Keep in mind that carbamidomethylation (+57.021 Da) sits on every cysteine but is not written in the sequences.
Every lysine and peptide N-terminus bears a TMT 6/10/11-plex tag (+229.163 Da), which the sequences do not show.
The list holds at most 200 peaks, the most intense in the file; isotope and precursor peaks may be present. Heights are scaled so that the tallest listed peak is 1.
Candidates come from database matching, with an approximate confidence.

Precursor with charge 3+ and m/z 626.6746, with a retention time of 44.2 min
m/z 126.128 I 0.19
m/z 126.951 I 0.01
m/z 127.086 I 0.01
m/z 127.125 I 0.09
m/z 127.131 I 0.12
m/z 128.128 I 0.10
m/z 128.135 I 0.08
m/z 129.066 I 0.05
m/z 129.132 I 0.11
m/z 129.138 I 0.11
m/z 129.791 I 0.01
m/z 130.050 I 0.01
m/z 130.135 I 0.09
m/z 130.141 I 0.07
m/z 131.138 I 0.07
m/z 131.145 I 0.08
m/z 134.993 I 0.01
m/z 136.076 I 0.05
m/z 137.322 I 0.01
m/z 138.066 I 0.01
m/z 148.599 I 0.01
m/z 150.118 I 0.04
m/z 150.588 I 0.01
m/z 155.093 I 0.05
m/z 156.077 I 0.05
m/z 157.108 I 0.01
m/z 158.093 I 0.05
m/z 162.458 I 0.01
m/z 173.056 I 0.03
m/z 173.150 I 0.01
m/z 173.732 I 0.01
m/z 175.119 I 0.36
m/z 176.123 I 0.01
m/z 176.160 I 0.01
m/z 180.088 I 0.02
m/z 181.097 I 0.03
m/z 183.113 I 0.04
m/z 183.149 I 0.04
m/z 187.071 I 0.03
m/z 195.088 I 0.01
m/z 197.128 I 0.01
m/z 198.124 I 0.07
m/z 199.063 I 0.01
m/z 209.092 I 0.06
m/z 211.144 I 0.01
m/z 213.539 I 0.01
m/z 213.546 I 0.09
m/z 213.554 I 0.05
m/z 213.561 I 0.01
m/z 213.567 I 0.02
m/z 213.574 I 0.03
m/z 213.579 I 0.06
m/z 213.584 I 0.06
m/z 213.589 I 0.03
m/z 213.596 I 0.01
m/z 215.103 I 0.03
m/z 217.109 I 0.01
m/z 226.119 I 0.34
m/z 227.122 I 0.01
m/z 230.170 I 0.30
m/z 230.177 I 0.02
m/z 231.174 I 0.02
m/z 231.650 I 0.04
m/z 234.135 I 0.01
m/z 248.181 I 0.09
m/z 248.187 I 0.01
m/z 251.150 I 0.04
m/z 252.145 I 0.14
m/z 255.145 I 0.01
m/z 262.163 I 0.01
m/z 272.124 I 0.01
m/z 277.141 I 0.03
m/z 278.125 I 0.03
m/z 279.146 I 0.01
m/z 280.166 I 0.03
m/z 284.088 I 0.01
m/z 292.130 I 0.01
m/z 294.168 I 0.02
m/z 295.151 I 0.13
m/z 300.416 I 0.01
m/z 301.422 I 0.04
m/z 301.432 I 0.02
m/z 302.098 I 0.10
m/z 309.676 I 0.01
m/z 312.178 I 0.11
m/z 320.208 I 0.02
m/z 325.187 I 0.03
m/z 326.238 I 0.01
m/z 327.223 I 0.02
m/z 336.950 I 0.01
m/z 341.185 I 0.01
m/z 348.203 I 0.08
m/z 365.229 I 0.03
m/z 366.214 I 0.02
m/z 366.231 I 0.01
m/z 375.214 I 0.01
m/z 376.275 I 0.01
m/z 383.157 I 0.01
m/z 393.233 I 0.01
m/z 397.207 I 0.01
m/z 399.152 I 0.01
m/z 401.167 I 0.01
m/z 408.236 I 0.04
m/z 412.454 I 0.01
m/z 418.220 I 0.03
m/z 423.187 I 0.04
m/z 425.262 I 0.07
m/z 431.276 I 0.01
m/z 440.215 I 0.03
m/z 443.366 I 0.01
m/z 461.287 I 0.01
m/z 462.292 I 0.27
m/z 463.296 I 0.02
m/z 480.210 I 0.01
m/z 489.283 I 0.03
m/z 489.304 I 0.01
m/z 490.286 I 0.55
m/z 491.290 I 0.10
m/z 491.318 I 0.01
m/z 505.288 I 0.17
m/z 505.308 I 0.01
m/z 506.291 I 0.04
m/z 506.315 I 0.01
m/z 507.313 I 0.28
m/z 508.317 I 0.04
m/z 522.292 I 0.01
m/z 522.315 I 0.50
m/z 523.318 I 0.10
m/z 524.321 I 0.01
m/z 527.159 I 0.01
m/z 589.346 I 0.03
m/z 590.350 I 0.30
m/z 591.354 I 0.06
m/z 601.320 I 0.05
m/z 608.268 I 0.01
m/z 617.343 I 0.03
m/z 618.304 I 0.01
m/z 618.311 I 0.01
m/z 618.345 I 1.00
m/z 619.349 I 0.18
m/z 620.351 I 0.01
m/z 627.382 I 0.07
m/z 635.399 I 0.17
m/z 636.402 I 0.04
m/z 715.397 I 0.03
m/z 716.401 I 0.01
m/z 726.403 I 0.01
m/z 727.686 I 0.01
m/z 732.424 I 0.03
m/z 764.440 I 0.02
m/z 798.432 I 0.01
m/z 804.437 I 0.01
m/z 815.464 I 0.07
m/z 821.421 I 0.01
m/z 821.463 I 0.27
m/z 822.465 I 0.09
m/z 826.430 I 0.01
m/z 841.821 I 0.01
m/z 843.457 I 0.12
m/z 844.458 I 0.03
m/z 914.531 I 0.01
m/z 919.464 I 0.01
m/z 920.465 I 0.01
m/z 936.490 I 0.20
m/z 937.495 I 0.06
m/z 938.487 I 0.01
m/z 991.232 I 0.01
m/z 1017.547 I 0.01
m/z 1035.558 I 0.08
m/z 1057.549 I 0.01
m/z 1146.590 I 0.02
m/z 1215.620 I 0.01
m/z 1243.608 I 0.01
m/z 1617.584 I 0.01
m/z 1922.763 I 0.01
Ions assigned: y1 +R (175.12); y2 +H (312.18); y3 +L (425.26); y4 +P (522.32); y5 +I (635.40); y6 +E (764.44); y7 +G (821.46); y8 +D (936.49); y9 +V (1035.56); b1 +P (327.22); b2 +Y (490.29); b3 +Q (618.35); b4 +P (715.40); b5 +Q (843.46); b7 +VD (1057.55); b9 +GE (1243.61); y1-H2O (157.11); y1-NH3 (158.09); y2-H2O (294.17); y2-NH3 (295.15); y3-NH3 (408.24); y4-NH3 (505.29); y7-NH3 (804.44); y8-NH3 (919.46); y9-H2O (1017.55); y10-NH3 (1146.59); b3-NH3 (601.32); b5-NH3 (826.43); a2 (462.29); a3 (590.35); a5 (815.46); a9 (1215.62); int(DG) (173.06); int(IP-CO) (183.15); int(GE) (187.07); int(QP-CO) (198.12); int(IP) (211.14); int(VD) (215.10); int(QP) (226.12); int(LH) (251.15); int(VDG) (272.12); int(DGE-H2O) (284.09); int(YQ) (292.13); int(DGE) (302.10); int(PQV) (325.19); int(PLH) (348.20); int(GEIP) (397.21); int(VDGE) (401.17); int(PQVD) (440.22); int(IPLH) (461.29); imm Y (136.08); whole tag (230.17); reporter (126.13); reporter (127.13); reporter (127.13); reporter (128.13); reporter (128.14); reporter (129.13); reporter (129.14); reporter (130.14); reporter (130.14); reporter (131.14); reporter (131.15); y1 13C (176.12); int(QP) 13C (227.12); whole tag 13C (231.17); a2 13C (463.30); b2 13C (491.29); y4-NH3 13C (506.29); y4 13C (523.32); y4 13C2 (524.32); a3 13C (591.35); b3 13C (619.35); b3 13C2 (620.35); y5 13C (636.40); b4 13C (716.40); y7 13C (822.47); b5 13C (844.46); y8-NH3 13C (920.47); y8 13C (937.50)
Likeliest peptide: PYQPQVDGEIPLHR
Confidence: 99%
Molecular formula: C82[13C]4H133N22[15N]O24
Precursor error: +1.1 ppm
Backbone bonds with an ion: 13 of 13
Protein: SH3 and multiple ankyrin repeat domains protein 2 (Shank2, Q80Z38)
Species: Mus musculus

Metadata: Sample source (organism): Mus musculus. Proteins were proteolysed with trypsin. Instrument: Q Exactive HF, HCD.